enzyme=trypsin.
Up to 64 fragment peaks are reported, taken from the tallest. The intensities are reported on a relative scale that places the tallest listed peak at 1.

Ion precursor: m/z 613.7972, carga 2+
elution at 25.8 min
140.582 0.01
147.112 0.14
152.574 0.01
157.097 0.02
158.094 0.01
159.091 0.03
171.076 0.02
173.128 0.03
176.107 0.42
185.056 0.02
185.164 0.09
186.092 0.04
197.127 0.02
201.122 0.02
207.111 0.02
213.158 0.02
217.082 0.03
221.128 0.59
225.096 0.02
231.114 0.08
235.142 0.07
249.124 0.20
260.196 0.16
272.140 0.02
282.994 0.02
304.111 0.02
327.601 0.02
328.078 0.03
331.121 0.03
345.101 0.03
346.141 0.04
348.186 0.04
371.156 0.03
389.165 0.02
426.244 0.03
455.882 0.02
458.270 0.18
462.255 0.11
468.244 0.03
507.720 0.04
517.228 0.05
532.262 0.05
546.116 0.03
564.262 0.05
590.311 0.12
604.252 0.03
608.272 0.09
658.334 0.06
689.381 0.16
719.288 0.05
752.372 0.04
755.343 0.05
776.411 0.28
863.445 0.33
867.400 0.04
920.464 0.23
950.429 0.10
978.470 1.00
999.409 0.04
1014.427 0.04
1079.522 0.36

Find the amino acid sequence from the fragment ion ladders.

At charge 2+, a precursor m/z of 613.7972 gives a neutral mass of 1225.580 Da.

y fragments, read from the C-terminus, starting with one water and one proton (19.018):
y1 147.112: +128.094 = K
y2 260.196: +113.084 = L/I
y4 462.255: +202.059 = tentatively A + M, or C + V, or D + S, order unknown
y5 590.311: +128.056 = Q
y6 689.381: +99.070 = V
y7 776.411: +87.030 = S
y8 863.445: +87.034 = S
y9 978.470: +115.025 = D
y10 1079.522: +101.052 = T
MH+ exceeds the last y ion by 147.07, corresponding to F

Sequence with mass gaps: FTDSSVQ<gap 202.059>LK. L stands for leucine or isoleucine, which have the same mass.

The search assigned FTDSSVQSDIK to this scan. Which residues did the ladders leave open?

202.059 = SD (calculated 202.059)
Peptide mass: 1225.583 Da (calculated).

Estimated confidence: 0.99
Fragment annotation: 147.112 (y1), 217.082 (internal TD), 221.128 (a2), 231.114 (b2-18), 249.124 (b2), 260.196 (y2), 304.111 (internal TDS), 331.121 (internal QSD), 346.141 (b3-18), 389.165 (internal DSSV), 462.255 (y4), 590.311 (y5), 689.381 (y6), 776.411 (y7), 863.445 (y8), 978.470 (y9), 1079.522 (y10)